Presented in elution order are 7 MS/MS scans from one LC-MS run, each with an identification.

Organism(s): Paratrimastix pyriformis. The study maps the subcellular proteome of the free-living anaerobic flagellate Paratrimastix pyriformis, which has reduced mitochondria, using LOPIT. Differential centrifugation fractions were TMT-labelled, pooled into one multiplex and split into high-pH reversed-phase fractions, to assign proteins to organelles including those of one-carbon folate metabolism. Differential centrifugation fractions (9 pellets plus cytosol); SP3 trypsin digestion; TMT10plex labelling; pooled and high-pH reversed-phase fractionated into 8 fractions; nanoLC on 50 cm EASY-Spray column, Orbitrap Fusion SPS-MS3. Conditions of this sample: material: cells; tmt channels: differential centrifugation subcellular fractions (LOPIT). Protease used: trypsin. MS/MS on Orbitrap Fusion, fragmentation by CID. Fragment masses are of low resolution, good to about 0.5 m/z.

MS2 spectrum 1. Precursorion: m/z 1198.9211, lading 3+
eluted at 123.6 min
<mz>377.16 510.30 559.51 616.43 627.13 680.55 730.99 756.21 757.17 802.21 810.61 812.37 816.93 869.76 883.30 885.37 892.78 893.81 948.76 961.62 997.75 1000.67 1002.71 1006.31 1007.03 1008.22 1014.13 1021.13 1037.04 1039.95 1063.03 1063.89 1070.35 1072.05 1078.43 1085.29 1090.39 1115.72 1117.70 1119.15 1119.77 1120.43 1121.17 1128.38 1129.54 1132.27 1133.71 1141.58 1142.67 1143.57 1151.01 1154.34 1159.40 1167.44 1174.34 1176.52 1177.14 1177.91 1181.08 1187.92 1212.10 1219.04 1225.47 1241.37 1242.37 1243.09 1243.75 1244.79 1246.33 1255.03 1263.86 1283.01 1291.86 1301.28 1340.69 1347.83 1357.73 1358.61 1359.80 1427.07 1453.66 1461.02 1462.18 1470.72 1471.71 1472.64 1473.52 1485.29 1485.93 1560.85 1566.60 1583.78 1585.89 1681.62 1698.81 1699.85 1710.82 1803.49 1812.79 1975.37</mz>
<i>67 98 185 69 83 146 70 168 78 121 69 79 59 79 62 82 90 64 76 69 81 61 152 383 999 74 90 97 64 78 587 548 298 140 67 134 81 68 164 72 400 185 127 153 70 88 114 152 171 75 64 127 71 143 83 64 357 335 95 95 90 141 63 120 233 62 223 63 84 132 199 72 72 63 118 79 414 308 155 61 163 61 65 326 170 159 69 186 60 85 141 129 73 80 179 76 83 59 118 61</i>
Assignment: [TMT6plex]-K[TMT6plex]QTSVDNQTC[Carbamidomethyl]YLDILDTAGQEEYSAMR, secure
Calculated monoisotopic mass: 3593.7384 Da | Backbone bonds with an ion: 20 of 26 | Order not shown by the fragments: K1-V5, C10-Y11, A25-M26
Peak assignments: b14^2+ = 1063.03 | y12 = 1357.73 | b15^2+ = 1119.77 | b13^2+ = 1006.31 | b16^2+ = 1177.14 | y13 = 1470.72 | y12 isotope = 1358.61 | y9 = 1070.35 | y11 = 1242.37 | a1 or b6^2+ = 559.51 | y15 = 1698.81 | y13 isotope = 1471.71 | y6 = 756.21 | b6 = 1117.70 | y13-NH3 = 1453.66 | y10 = 1141.58 | b5 = 1002.71 | b8^2+ = 680.55 | b23^2+ = 1566.60 | y14 = 1583.78 | b11^2+ = 892.78 | y5 = 627.13 | b26^2+ = 1710.82 | y7 = 885.37 | b13-H2O^2+ = 997.75 | y6 isotope = 757.17 | y15 isotope = 1699.85 | b19^2+ = 1291.86 | b9^2+ = 730.99 | b7^2+ = 616.43 | y3 = 377.16 | b9 isotope = 1462.18 | y11-NH3 = 1225.47 | b9 = 1461.02

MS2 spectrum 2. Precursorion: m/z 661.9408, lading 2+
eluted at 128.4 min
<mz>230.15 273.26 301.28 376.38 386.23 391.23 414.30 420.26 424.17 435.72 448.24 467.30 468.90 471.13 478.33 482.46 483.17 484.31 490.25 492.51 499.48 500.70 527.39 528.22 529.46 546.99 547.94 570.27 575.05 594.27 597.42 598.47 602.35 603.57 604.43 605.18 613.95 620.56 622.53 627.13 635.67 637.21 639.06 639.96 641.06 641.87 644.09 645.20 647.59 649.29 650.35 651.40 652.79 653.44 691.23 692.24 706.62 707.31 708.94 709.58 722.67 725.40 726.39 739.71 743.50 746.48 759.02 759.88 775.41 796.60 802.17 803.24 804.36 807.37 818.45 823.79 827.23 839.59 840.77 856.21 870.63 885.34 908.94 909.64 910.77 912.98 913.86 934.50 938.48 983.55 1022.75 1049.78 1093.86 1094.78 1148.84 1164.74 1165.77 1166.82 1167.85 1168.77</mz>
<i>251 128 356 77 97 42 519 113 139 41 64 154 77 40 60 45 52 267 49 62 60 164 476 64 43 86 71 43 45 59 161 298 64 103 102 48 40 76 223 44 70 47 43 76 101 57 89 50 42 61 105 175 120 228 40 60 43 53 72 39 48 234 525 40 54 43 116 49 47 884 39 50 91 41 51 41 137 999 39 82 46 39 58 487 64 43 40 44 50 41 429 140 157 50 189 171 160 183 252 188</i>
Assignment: [TMT6plex]-ALLAQLPLVR, secure
Calculated monoisotopic mass: 1321.8648 Da | Backbone bonds with an ion: 8 of 9 | Order not shown by the fragments: P7-L8
Peak assignments: b6 = 839.59 | y7 = 796.60 | b5 = 726.39 | b2 = 414.30 | y8 = 909.64 | b3 = 527.39 | y9 = 1022.75 | b1 = 301.28 | b4 = 598.47 | y4 = 484.31 | y6 = 725.40 | b9 = 1148.84 | y5 = 597.42 | y4-NH3 = 467.30 | b8 = 1049.78 | a1 = 273.26 | prec-H2O^2+ = 652.79 | a2 = 386.23 | y8 isotope = 910.77 | b3 isotope = 528.22 | a3 = 499.48 | b6 isotope = 840.77 | b5-NH3 = 709.58

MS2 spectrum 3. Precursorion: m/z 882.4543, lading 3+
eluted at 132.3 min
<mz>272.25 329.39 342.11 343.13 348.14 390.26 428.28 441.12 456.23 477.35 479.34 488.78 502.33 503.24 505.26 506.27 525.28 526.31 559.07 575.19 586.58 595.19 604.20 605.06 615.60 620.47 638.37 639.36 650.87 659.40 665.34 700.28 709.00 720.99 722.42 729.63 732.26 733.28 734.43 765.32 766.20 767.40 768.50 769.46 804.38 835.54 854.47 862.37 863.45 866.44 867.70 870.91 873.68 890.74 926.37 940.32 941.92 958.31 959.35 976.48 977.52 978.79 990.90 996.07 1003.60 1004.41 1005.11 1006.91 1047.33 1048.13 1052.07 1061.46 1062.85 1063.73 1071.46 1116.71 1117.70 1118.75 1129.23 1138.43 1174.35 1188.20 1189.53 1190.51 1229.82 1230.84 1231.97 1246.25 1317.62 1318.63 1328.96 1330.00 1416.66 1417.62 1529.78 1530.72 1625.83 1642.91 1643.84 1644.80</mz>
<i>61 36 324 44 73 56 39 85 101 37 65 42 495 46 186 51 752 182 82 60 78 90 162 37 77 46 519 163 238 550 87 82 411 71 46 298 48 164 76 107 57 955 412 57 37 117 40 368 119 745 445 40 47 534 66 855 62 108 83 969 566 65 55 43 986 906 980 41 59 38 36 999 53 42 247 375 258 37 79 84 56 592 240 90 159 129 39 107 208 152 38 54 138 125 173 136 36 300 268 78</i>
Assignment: [TMT6plex]-C[Carbamidomethyl]DVEENPDEVLLHVELPGVPR, secure
Calculated monoisotopic mass: 2644.3370 Da | Backbone bonds with an ion: 18 of 20 | Order not shown by the fragments: P7-D8, P20-R21
Peak assignments: b16^2+ = 1061.46 | y9 = 1003.60 | b6 = 976.48 | y7 = 767.40 | b14^2+ = 940.32 | y5 = 525.28 | y8 = 866.44 | b6 isotope = 977.52 | b9^2+ = 659.40 | b13^2+ = 890.74 | y6 = 638.37 | y9^2+ = 502.33 | y7 isotope = 768.50 | b10^2+ = 709.00 | y10 = 1116.71 | b5 = 862.37 | b12 = 1642.91 | y13^2+ = 729.63 | b12 isotope = 1643.84 | y10 isotope = 1117.70 | y19^2+ = 1071.46 | b9 = 1317.62 | b2 = 505.26 | y5 isotope = 526.31 | b11 = 1529.78 | b4 = 733.28 | y6 isotope = 639.36 | b3 = 604.20 | y11 = 1229.82 | b9 isotope = 1318.63 | b10 = 1416.66 | b11 isotope = 1530.72 | y11 isotope = 1230.84 | b10 isotope = 1417.62 | b5 isotope = 863.45 | y15^2+ = 835.54 | b6-H2O = 958.31 | b11^2+ = 765.32 | y12^2+ = 665.34 | b18^2+ = 1138.43 | b10-H2O^2+ or b10-NH3^2+ = 700.28 | y10^2+ = 559.07 | y11^2+ = 615.60 | b4 isotope = 734.43 | y2 = 272.25 | b1 = 390.26 | b2 isotope = 506.27 | y6-H2O = 620.47 | y4 = 428.28 | b3 isotope = 605.06 | b16-H2O^2+ = 1052.07

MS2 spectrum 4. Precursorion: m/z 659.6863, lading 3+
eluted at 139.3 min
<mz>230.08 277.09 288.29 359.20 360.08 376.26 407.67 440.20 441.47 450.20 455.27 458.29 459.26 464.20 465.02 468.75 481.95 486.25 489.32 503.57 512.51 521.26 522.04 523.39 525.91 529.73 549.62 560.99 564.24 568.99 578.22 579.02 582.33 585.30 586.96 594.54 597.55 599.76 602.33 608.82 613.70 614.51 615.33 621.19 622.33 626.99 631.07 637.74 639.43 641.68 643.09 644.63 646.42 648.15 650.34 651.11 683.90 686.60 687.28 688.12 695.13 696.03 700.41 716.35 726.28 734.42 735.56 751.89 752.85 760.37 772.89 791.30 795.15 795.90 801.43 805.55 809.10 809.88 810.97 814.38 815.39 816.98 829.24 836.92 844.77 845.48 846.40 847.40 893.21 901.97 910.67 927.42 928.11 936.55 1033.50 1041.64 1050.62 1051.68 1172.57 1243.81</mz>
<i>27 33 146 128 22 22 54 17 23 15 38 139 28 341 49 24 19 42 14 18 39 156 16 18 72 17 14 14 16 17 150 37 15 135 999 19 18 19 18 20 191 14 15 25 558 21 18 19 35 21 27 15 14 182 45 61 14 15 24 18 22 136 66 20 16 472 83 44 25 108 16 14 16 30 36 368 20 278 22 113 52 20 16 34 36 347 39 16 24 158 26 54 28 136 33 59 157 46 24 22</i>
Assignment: [TMT6plex]-ANAVDNLNMAFEVALR, secure
Calculated monoisotopic mass: 1976.0352 Da | Backbone bonds with an ion: 13 of 15 | Order not shown by the fragments: A1-A3
Peak assignments: b9^2+ = 586.96 | b10^2+ = 622.33 | y6 = 734.42 | y7 = 805.55 | b14^2+ = 845.48 | b13^2+ = 809.88 | b15^2+ = 901.97 | y9 = 1050.62 | b8^2+ = 521.26 | b9-H2O^2+ or b9-NH3^2+ = 578.22 | y2 = 288.29 | y4 = 458.29 | y8 = 936.55 | b11^2+ = 696.03 | b4 = 585.30 | y3 = 359.20 | b6 = 814.38 | b12^2+ = 760.37 | y6 isotope = 735.56 | y9^2+ = 525.91 | b5 = 700.41 | b8 = 1041.64 | b7 = 927.42 | b6 isotope = 815.39 | y9 isotope = 1051.68 | b3 = 486.25 | y11^2+ = 639.43 | y4 isotope = 459.26 | y8^2+ = 468.75 | b9 = 1172.57 | y3 isotope = 360.08 | b10 = 1243.81 | y6-H2O = 716.35

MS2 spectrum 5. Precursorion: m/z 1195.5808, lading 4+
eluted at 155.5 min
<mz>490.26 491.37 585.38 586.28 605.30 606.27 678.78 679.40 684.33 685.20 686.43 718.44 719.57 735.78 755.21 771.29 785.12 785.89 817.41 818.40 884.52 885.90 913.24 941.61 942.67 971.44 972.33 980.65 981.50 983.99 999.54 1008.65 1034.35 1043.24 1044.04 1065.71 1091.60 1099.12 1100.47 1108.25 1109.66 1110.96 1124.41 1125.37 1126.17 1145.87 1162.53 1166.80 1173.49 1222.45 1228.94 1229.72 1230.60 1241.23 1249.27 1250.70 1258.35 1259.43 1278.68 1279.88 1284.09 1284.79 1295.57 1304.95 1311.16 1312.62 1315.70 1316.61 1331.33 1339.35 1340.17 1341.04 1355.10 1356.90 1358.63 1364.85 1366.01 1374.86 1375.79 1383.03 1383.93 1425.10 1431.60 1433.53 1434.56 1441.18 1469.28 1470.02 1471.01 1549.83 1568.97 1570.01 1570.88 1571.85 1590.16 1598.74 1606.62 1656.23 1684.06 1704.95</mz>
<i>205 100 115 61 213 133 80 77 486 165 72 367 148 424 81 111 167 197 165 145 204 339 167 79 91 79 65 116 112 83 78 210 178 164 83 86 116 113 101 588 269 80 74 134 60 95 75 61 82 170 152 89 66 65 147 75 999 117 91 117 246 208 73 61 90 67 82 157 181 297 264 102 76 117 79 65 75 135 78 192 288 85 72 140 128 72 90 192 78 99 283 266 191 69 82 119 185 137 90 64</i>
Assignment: [TMT6plex]-NQLVSLSEQQLVDC[Carbamidomethyl]ATSYGNEGC[Carbamidomethyl]NGGLM[Oxidation]TEGIQYVIDNK[TMT6plex], secure
Calculated monoisotopic mass: 4778.2879 Da | Backbone bonds with an ion: 15 of 38 | Order not shown by the fragments: N1-L3, S5-L6, E8-L11, D13-S17, Y18-E21, C23-E30, G31-Q33, N38-K39
Peak assignments: b4 = 684.33 | y4 = 718.44 | y22^2+ = 1339.35 | b12 = 1568.97 | b12 isotope = 1570.01 | b21^2+ = 1284.09 | y3 = 605.30 | y2 = 490.26 | b6 = 884.52 | b4 isotope = 685.20 | y5 = 817.41 | y4 isotope = 719.57 | y28^2+ = 1656.23 | y6 = 980.65 | y7-NH3 = 1091.60 | b3 = 585.38 | y9 = 1278.68 | b7 = 971.44 | b22^2+ = 1312.62

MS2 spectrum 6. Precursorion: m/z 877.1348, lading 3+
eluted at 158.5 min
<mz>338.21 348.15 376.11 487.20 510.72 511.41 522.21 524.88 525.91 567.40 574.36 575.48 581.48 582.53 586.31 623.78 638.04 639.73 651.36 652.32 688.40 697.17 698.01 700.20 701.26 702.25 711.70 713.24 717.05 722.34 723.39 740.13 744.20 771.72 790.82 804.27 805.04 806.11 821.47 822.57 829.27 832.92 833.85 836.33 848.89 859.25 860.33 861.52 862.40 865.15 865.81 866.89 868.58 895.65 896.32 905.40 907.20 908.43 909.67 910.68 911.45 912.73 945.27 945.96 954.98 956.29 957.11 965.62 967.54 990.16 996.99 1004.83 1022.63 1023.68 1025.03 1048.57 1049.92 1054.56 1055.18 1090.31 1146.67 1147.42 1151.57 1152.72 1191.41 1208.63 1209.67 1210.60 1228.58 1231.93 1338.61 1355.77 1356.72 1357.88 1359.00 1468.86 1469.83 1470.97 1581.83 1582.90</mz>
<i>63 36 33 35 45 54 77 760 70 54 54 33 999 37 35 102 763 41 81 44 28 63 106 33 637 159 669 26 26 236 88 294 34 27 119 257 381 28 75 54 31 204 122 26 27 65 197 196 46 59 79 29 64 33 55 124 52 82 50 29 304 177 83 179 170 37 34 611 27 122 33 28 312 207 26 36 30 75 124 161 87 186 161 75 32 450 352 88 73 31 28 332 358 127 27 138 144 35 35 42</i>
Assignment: [TMT6plex]-EQVDPIHLLFGEGGSVAEALYR, secure
Calculated monoisotopic mass: 2628.3751 Da | Backbone bonds with an ion: 17 of 21 | Order not shown by the fragments: E1-Q2, P5-I6, E12-G13, Y21-R22
Peak assignments: b8^2+ = 581.48 | b9^2+ = 638.04 | b7^2+ = 524.88 | b10^2+ = 711.70 | b4 = 701.26 | y9 = 965.62 | y12 = 1208.63 | y12 isotope = 1209.67 | y13 = 1355.77 | y10 or y19^2+ = 1022.63 | b6 = 911.45 | b11^2+ = 740.13 | b12^2+ or y7-NH3 = 804.27 | y6 = 722.34 | b13^2+ = 832.92 | y16^2+ = 860.33 | b16-H2O^2+ or b16-NH3^2+ = 945.96 | b16^2+ = 954.98 | b19^2+ = 1090.31 | y11 = 1151.57 | b4 isotope = 702.25 | y14 isotope = 1469.83 | y14 = 1468.86 | b15^2+ = 905.40 | b17^2+ = 990.16 | y6 isotope = 723.39 | b20^2+ = 1146.67 | y8 = 908.43 | y5 = 651.36 | y4 = 522.21 | y7 = 821.47 | y11 isotope = 1152.72 | b18^2+ = 1054.56 | y2 = 338.21 | y5 isotope = 652.32 | y15 isotope = 1582.90 | b7 = 1048.57 | b2 = 487.20 | b3 = 586.31 | y15 = 1581.83

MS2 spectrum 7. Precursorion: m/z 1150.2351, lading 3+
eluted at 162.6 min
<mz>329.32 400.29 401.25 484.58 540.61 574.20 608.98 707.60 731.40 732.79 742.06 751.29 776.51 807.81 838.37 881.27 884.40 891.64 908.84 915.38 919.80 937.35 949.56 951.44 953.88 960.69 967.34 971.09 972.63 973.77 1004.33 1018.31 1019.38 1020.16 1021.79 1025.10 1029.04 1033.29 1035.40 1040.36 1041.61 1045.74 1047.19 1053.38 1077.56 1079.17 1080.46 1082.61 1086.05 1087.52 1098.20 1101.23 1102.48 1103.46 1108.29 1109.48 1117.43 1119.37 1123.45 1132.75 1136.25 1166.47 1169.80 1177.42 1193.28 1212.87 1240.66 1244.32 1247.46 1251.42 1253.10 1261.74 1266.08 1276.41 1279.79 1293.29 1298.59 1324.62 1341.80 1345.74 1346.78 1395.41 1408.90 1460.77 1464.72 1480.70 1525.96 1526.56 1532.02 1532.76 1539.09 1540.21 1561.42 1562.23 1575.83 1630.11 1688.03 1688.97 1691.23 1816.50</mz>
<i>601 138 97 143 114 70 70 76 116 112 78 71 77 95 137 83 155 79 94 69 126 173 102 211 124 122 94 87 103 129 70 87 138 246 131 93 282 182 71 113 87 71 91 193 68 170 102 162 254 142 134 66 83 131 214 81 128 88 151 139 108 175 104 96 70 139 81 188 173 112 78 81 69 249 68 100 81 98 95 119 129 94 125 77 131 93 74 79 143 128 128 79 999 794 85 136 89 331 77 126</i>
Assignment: [TMT6plex]-AVPQC[Carbamidomethyl]VSDC[Carbamidomethyl]VDAGVQGAIILSAGFAEM[Oxidation]GAPGR, probable
Calculated monoisotopic mass: 3447.6788 Da | Backbone bonds with an ion: 12 of 31 | Order not shown by the fragments: A1-V6, S7-C9, A12-V14, Q15-G16, S21-G23, F24-A29, P30-R32
Peak assignments: y3 = 329.32 | b18^2+ = 1029.04 | b18-H2O^2+ = 1020.16 | y9 = 951.44 | y12 = 1166.47 | b16^2+ = 937.35 | b6 = 884.40 | b2 or y4 = 400.29 | b10 = 1345.74 | b17^2+ = 972.63 | y23^2+ = 1102.48 | y18^2+ = 881.27 | b23-H2O^2+ = 1240.66 | b11 = 1460.77 | y13 = 1279.79